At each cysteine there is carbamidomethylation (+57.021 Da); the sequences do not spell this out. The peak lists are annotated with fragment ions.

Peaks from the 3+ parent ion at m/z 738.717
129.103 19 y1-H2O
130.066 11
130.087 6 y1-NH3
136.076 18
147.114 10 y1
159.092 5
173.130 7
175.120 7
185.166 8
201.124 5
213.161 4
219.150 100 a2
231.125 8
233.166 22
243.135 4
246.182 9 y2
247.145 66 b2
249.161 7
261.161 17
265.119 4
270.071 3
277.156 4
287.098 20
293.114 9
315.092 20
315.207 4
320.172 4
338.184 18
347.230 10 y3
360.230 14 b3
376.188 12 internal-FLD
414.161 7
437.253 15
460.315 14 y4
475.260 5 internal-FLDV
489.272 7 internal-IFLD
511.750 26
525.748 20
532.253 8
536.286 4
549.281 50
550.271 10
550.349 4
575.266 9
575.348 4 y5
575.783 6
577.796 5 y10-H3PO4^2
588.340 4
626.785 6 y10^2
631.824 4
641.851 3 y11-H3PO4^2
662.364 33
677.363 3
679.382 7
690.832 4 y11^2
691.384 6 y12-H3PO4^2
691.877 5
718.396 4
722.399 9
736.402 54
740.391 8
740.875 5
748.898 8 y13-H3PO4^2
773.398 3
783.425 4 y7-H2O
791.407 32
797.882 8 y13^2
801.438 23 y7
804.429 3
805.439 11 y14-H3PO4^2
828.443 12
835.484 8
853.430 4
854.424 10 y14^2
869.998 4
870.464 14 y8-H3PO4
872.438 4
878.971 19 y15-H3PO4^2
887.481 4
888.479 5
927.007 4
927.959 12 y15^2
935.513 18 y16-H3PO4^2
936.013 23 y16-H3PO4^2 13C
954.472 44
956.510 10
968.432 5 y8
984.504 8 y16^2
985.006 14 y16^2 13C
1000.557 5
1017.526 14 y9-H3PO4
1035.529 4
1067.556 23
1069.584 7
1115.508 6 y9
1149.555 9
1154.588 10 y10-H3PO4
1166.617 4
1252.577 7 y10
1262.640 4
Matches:
* FVIFLDVKHFS(ph)PEDLTVK	confident, 98%
Mods: phosphorylation on S11
Chemical formula: C103H157N22O30P
Explained intensity: 42%
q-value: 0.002
From protein: Alpha-crystallin A chain (CRYAA, P02489)
Protein positions: 71-88
Order taken from the database: F1-V2, D6-V7, P12-E13

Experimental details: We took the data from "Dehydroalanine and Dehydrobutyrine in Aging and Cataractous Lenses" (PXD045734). The sample is from Homo sapiens. The study quantifies dehydroalanine and dehydrobutyrine modifications on human lens proteins as a function of donor age and age-related nuclear cataract. Lenses from donors of different age groups, with or without cataract, were dissected into regions and fractionated by solubility before label-free proteomics. Sample conditions: material: lens fiber cells; extract: urea-insoluble fraction; lens region: outer nucleus. Enzyme used for proteolysis: trypsin. How were the spectra acquired? On Q Exactive, using HCD.